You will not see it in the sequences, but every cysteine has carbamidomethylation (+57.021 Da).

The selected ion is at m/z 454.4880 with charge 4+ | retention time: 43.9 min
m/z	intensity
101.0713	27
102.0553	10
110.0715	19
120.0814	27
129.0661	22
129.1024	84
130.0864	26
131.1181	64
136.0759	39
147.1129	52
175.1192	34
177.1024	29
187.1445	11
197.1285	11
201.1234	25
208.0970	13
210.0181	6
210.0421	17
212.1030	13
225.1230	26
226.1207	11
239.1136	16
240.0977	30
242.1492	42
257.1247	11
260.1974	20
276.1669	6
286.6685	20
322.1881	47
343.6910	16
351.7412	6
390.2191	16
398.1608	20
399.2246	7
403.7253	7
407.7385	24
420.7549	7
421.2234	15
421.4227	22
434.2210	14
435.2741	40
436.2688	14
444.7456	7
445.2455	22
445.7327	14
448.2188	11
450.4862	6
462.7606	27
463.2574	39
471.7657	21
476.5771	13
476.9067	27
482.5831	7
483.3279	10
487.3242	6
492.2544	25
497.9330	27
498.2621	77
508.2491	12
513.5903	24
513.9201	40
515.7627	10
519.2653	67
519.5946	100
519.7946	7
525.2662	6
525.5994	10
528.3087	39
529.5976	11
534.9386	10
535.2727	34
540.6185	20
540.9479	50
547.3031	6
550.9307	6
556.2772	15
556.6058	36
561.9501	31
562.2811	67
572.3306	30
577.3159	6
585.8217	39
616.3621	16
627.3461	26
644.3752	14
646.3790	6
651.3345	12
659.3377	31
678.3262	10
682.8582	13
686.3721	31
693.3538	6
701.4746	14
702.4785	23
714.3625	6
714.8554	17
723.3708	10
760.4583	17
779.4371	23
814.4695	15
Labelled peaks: y1 +R = 175.1192, y2 +F = 322.1881, y3 +I = 435.2741, y4 +H = 572.3306, y4^2+ = 286.6685, y5 +N = 686.3721, y5^2+ = 343.6910, y6 +K = 814.4695, y6^2+ = 407.7385, y7^2+ +Q = 471.7657, y8^2+ +L = 528.3087, y9^2+ +D = 585.8217, y10^2+ +M[Oxidation] = 659.3377, y11^2+ +Q = 723.3708, y11^3+ = 482.5831, y12^3+ +Q = 525.2662, b2 +LQ = 242.1492, b4 +QQ = 498.2621, y6-NH3^2+ = 399.2246, y7-NH3^2+ = 463.2574, y8-NH3^2+ = 519.7946, y9-NH3^2+ = 577.3159, y11-H2O^2+ = 714.3625, y11-NH3^2+ = 714.8554, b2-NH3 = 225.1230, b9-H2O^2+ = 556.2772, Imm-Q = 101.0713, Imm-H = 110.0715, Imm-F = 120.0814, y12^3+ isotope = 525.5994
Likeliest peptide: LQQQM[Oxidation]DLQKNHIFR (prob. 0.99)
Theoretical neutral mass: 1813.9257 Da
Precursor error: -1.6 ppm
Explained intensity: 32%
Backbone bonds with an ion: 12 of 13
Taxon: Homo sapiens
Precursor neutral mass: 1813.923 Da
Residues the ladder does not order: L1-Q2

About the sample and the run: Derived from Homo sapiens. Conditions of this sample: material: cultured breast cancer cells. The digesting enzyme was trypsin. Precursor fragmentation: HCD.